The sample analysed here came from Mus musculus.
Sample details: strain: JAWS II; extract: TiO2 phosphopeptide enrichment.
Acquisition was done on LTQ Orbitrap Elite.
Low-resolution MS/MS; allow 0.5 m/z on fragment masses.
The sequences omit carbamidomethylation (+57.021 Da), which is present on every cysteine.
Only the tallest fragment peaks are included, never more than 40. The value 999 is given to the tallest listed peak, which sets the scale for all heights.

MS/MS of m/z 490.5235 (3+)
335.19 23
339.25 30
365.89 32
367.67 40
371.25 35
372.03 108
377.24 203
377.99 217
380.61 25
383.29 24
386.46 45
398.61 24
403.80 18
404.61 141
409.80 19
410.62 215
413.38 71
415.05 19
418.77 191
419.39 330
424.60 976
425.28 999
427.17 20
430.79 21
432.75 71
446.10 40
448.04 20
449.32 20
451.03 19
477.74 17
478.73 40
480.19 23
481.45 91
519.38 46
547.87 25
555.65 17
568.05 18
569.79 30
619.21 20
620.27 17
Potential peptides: no confident match
Observed mass: 1468.549 Da